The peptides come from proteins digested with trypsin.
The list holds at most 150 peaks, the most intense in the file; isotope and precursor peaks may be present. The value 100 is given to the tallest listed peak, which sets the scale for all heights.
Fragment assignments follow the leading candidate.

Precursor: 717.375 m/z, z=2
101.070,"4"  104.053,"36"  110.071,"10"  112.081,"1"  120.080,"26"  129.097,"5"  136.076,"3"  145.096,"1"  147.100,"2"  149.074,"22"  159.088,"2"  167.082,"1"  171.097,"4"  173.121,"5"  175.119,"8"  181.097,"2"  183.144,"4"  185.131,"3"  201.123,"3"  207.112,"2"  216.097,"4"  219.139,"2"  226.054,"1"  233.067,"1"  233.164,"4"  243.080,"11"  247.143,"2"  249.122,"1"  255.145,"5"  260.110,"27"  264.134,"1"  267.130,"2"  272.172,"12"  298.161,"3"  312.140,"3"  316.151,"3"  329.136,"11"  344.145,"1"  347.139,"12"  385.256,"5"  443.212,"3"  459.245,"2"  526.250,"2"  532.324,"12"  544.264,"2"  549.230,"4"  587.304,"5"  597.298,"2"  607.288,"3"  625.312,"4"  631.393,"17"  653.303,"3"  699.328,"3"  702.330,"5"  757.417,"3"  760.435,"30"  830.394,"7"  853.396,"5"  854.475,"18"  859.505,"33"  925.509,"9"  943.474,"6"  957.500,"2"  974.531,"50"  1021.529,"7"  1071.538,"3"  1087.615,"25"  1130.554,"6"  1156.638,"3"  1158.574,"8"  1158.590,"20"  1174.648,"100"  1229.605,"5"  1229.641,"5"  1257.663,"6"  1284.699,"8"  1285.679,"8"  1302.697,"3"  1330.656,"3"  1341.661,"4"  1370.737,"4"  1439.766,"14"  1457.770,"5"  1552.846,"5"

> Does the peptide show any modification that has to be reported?
Modifications to report: none.

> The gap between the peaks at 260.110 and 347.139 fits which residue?
gap=87.029; residue=serine (S); residue mass=87.032

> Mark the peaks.
101.07 is imm Q, 104.05 is imm M, 120.08 is imm F, 175.12 is y1, 201.12 is int(SL), 216.10 is int(QS), 243.08 is b2-17, 247.14 is int(VF), 255.15 is y2-17, 260.11 is b2, 272.17 is y2, 316.15 is int(SLD), 344.15 is int(DVE), 347.14 is b3, 385.26 is y3, 443.21 is int(DVEV), 532.32 is y4, 631.39 is y5, 760.44 is y6, 859.51 is y7, 957.50 is y8-17, 974.53 is y8, 1087.62 is y9, 1156.64 is y10-18, 1174.65 is y10, 1284.70 is y11-18, 1285.68 is y11-17, 1302.70 is y11

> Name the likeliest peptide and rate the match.
- MQSLDVEVFLPR	0.99

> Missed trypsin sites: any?
The peptide contains none.

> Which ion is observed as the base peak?
The peak at m/z 1174.648 is y10: the last 10 residues (SLDVEVFLPR), charge 1+.

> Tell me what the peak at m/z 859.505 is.
Identity of m/z 859.505: y7 - the last 7 residues (VEVFLPR), charge 1+.

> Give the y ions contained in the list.
y1, y2, y3, y4, y5, y6, y7, y8, y9, y10 and y11.